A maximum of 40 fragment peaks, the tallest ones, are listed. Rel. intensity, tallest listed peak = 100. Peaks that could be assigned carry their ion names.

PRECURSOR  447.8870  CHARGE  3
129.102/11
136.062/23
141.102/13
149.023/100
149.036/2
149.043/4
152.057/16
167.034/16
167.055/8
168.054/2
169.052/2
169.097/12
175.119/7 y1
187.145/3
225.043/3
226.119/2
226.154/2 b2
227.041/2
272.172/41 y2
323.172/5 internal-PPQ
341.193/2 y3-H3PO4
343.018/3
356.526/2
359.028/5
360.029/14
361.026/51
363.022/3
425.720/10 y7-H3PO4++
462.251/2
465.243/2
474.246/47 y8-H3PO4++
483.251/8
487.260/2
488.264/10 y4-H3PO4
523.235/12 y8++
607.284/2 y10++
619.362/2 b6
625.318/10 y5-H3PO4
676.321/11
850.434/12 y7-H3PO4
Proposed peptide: KPAPPQHFS(ph)PR - very high
Chemical formula: C58H89N18O17P; Theoretical neutral mass: 1340.6391 Da; Intensity explained: 33%; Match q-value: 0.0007; From protein: Ubiquitin carboxyl-terminal hydrolase 36 (USP36, Q9P275); Position in protein: 538-548; Taxon: Homo sapiens; Precursor neutral mass: 1340.639 Da; Order not fixed by the main ion series: P4-Q6, H7-S9

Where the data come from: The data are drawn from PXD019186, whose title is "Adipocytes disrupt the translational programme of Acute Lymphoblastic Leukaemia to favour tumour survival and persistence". Material from Homo sapiens was analysed. Sample details: strain: Nalm-6; material: leukaemia cells isolated from co-culture; health: acute lymphoblastic leukaemia; medium: RPMI 1640 with 10% FBS; extract: phosphopeptides (TiO2 enrichment). Digestion: trypsin. Spectra from Q Exactive, fragmentation method HCD.